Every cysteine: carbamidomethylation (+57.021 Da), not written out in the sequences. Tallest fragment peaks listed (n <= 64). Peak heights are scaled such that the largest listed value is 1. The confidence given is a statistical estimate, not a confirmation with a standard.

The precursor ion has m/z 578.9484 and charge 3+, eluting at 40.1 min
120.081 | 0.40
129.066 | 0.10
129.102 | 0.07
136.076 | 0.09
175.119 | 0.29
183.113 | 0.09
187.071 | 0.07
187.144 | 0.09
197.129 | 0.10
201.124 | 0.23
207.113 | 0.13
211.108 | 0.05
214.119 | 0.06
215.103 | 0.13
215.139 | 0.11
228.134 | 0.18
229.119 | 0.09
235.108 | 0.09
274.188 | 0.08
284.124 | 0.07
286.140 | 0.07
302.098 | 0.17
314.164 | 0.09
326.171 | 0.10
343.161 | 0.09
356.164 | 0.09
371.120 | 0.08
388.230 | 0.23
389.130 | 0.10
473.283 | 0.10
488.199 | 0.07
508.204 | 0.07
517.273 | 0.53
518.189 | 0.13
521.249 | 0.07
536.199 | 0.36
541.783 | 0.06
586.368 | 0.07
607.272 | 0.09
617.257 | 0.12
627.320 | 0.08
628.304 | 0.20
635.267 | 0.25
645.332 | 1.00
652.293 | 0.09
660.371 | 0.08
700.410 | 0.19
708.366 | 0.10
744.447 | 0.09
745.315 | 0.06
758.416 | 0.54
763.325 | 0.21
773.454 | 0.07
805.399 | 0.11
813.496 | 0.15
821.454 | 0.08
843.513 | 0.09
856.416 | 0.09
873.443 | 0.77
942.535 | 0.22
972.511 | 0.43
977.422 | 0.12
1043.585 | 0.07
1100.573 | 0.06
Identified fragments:
| m/z | ion |
|---|---|
| 120.081 | imm F |
| 175.119 | y1 |
| 187.071 | int(GE) |
| 201.124 | int(EV-CO) |
| 207.113 | a2 |
| 211.108 | int(EV-H2O) |
| 214.119 | int(NV) |
| 215.103 | int(VD) |
| 228.134 | int(VQ) |
| 229.119 | int(EV) |
| 235.108 | b2 |
| 274.188 | y2 |
| 286.140 | int(GEV) |
| 302.098 | int(DGE) |
| 314.164 | y5-H2O++ |
| 343.161 | int(QVD) |
| 388.230 | y3 |
| 389.130 | int(SDGE) |
| 508.204 | a5 |
| 517.273 | y4 |
| 518.189 | b5-H2O |
| 536.199 | b5 |
| 541.783 | y9-H2O++ |
| 607.272 | a6 |
| 617.257 | b6-H2O |
| 627.320 | y5-H2O |
| 628.304 | y5-NH3 |
| 635.267 | b6 |
| 645.332 | y5 |
| 745.315 | b7-H2O |
| 758.416 | y6 |
| 763.325 | b7 |
| 856.416 | y7-NH3 |
| 873.443 | y7 |
| 972.511 | y8 |
| 977.422 | b9 |
| 1100.573 | y9 |
Matches:
- FSDGEVQVDIQENVR: very high, 99%
Elemental formula: C73H115N21O28
Calculated mass: 1733.8220 Da
Precursor mass error: +0.8 ppm
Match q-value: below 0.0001
Precursor neutral mass: 1733.823 Da
Order not shown by the fragments: F1-S2, D3-E5
Probable co-eluting peptide: LTELNLQAVR/2 at m/z 578.84, with b2 215.139, y4 473.283, y5 586.368, y6 700.410, y7 813.496, y8 942.535, y9 1043.585

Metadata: The specimen is from Cupriavidus necator H16. Sample details: strain: H16 (DSM 428); genome: GCA_000009285.2; material: whole cells; setting: chemostat steady state; medium: minimal medium, ammonium limitation (fructose carbon source); dilution rate: 0.20 per hour. Digestion enzyme: trypsin. Instrument = Q Exactive HF; fragmentation = HCD.